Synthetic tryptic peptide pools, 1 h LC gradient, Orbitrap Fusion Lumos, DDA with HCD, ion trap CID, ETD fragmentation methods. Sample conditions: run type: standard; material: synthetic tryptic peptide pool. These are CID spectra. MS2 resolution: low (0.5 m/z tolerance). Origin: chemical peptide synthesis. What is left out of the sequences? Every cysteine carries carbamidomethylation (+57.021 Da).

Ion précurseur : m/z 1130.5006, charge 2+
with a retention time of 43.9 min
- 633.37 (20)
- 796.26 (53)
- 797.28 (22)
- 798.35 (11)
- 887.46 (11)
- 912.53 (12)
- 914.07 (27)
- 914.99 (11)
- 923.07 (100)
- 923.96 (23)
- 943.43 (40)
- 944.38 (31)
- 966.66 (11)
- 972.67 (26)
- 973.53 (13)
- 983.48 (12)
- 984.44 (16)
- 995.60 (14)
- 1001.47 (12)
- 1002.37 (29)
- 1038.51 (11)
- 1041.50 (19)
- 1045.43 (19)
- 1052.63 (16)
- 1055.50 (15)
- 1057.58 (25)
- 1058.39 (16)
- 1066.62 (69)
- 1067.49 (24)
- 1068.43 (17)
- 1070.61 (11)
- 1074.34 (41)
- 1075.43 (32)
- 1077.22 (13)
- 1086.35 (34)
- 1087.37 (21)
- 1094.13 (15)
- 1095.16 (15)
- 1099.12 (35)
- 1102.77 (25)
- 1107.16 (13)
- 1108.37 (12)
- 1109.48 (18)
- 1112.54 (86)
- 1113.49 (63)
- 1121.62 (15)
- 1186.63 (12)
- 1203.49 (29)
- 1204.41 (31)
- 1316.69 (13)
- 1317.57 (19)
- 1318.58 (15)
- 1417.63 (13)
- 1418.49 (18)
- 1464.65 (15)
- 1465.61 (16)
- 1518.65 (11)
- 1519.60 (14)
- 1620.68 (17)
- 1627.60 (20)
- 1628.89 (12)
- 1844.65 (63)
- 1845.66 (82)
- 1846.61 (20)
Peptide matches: {"GVCVPQTTTLEMFYNDNDR": "confident, 99%"}
Chemical formula: C95H146N26O34S2 | Bonds covered: 11 of 18 | Neutral mass: 2258.987 Da | Order not shown by the fragments: G1-V2, P5-T7, N15-R19
Explained peaks: y5 (633.37) | y6 (796.26) | y7 (943.43) | y8 (1074.34) | y9 (1203.49) | y10 (1316.69) | y11 (1417.63) | y12 (1518.65) | y15 (1844.65) | y15 2+ (923.07) | y16 2+ (972.67) | y17 2+ (1052.63) | b10 (1057.58) | b11 (1186.63) | b12 (1317.57) | b13 (1464.65) | b14 (1627.60) | parent-H2O 2+ (1121.62) | y6 iso1 (797.28) | b10 iso1 (1058.39) | y8 iso1 (1075.43) | b12 iso1 (1318.58) | b13 iso1 (1465.61) | y15 iso1 (1845.66)